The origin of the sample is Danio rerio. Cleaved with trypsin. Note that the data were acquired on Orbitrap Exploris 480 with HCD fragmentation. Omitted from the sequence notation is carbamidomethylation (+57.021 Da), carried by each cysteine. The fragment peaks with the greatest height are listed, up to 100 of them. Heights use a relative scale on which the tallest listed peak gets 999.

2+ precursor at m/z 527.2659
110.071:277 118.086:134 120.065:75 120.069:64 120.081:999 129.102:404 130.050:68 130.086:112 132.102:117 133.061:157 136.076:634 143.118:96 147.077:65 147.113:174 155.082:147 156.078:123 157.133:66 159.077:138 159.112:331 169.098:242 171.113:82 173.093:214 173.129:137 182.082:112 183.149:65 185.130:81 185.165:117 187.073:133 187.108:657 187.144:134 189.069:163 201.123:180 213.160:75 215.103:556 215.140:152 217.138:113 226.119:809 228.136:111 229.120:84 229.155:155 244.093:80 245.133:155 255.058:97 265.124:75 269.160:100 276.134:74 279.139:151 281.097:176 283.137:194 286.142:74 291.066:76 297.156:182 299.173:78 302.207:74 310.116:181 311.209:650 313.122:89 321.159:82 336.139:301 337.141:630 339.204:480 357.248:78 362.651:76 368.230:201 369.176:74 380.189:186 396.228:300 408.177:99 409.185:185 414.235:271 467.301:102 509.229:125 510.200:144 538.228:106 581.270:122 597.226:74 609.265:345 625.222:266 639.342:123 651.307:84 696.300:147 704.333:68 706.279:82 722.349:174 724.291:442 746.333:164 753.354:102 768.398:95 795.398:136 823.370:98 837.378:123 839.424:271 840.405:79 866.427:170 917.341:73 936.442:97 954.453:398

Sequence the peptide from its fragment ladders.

A neutral mass of 1052.517 Da follows from the precursor at m/z 527.2659 with charge 2+.

Beginning at water plus a proton (19.018), read the y ions from the C-terminus:
y1 118.086: +99.068 = V
y(n) 467.301: +349.215 = an unresolved gap
y(n) 639.342: +172.041 = tentatively D + G, order unknown
y(n) 768.398: +129.056 = E
y(n) 839.424: +71.026 = A
y(n) 954.453: +115.029 = D
The last y ion falls 99.07 short of MH+, which corresponds to V

b ions: N-terminus first, starting mass one proton (1.007):
b2 215.103: +214.096 = tentatively D + V, order unknown
b3 286.142: +71.039 = A
b(n) 724.291: +438.149 = an unresolved gap
b(n) 823.370: +99.079 = V
b(n) 936.442: +113.072 = L/I
Gap from the last b ion to MH+ - H2O: 99.07 = V

Given the precursor mass, the b ion at 724.291 and the y ion at 467.301 break bonds that are 137.06 apart: H

So far the sequence reads VDAE<gap 172.041>HVLV, with masses in place of the unread parts. L stands for leucine or isoleucine, which have the same mass.

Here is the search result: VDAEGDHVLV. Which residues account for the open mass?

GD weighs 172.048, for the gap of 172.041.
Its calculated mass is 1052.514 Da, and the precursor gives 1052.517.

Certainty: confident, 99%
Marked peaks: 118.086 = y1 | 467.301 = y4 | 639.342 = y6 | 768.398 = y7 | 839.424 = y8 | 954.453 = y9 | 215.103 = b2 | 286.142 = b3 | 724.291 = b7 | 362.651 = b7(2+) | 823.370 = b8 | 936.442 = b9 | 213.160 = y2-H2O | 706.279 = b7-H2O | 187.108 = a2 | 696.300 = a7 | 110.071 = imm(H)